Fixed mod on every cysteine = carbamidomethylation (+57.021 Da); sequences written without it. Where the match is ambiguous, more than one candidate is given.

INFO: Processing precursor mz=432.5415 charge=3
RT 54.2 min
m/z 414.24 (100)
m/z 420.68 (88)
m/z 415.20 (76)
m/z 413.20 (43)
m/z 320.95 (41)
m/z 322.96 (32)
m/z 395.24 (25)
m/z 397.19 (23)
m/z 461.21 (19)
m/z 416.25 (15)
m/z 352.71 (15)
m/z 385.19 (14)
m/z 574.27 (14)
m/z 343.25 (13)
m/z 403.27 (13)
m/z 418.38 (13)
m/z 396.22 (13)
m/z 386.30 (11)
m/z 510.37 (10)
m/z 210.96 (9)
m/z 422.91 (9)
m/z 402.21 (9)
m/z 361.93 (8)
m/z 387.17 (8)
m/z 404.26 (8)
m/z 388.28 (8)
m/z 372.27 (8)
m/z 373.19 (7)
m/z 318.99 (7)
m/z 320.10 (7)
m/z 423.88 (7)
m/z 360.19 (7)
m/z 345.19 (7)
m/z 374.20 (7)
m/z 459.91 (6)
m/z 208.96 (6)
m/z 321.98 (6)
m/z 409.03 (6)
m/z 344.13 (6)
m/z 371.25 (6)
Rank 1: EFTESQLQEGK
Chance of being right: 90%
Modifications: none
Chemical formula: C55H86N14O22
Theoretical neutral mass: 1294.6041 Da
Error: -1.1 ppm
Cleavages seen: 5 of 10
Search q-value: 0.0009
From protein: Transgelin (TAGLN, Q01995)
Protein positions: 162-172
Organism: Homo sapiens
Measured neutral mass: 1294.603 Da
Residues whose order the peaks leave open: E1-F2, S5-Q6, Q8-K11
Identified fragments: {"y4": 461.21, "y5 +L": 574.27, "y7^2 +SQ": 395.24, "y8^2 +E": 459.91, "y9^2 +T": 510.37, "b6^2": 361.93, "b7^2 +L": 418.38, "b3-H2O": 360.19, "b6-H2O^2": 352.71}

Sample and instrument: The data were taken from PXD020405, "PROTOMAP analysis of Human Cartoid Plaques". The sample was obtained from Homo sapiens. Conditions of this sample: material: carotid atherosclerotic plaque tissue; clinical group: carotid atherosclerosis; method: SDS-PAGE in-gel tryptic digest, label-free LC-MS/MS; fraction: gel band 20. Digestion protease: trypsin. These are CID spectra. Fragments were measured at unit resolution, so match them within 0.5 m/z.